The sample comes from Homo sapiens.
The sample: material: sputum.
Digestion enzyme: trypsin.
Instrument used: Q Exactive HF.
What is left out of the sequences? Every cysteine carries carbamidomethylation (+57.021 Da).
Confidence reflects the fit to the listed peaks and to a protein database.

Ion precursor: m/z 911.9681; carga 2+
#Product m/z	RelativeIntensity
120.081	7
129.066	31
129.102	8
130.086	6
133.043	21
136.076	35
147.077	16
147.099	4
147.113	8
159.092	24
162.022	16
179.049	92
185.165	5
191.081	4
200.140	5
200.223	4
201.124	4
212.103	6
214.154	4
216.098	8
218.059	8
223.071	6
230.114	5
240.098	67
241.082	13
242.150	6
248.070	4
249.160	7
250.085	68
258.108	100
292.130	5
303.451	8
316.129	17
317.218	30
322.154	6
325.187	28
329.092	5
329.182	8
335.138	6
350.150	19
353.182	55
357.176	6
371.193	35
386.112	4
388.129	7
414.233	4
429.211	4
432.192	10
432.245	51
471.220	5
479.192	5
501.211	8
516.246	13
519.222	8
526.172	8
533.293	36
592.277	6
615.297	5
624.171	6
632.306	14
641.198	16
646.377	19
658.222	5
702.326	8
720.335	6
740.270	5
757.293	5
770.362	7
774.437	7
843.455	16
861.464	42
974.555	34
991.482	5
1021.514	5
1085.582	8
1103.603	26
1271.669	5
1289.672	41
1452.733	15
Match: EQLYWELSQLTN[Deamidated]GIK
Confidence: 99%
Chemical formula: C83H127N19O27
Share of listed intensity explained: 63%
Backbone bonds with an ion: 12 of 14
Measured neutral mass: 1821.922 Da
Stretches of unproven order: E1-Q2, G13-I14
Peak assignments:
b2	258.11
b2-H2O	240.10
b3-H2O	353.18
y4	432.25
y8	861.46
y11	1289.67
y5	533.29
b3	371.19
Y immonium	136.08
y9	974.56
y3	317.22
y10	1103.60
W immonium	159.09
int(YW)	350.15
y6	646.38
int(WE)	316.13
y8-H2O	843.46
y12	1452.73
b2-NH3	241.08
b4-H2O	516.25
y1	147.11
int(SQ)	216.10
b5-H2O	702.33
y1-H2O	129.10
y10-H2O	1085.58
int(LSQ)	329.18
y7	774.44
y1-NH3	130.09
int(YW-CO)	322.15
b5	720.34
int(LYWE)	592.28
int(QL)	242.15
int(YWE)	479.19
a2	230.11
y11-H2O	1271.67
int(QL-CO)	214.15
int(WEL)	429.21
y4-H2O	414.23
int(LS)	201.12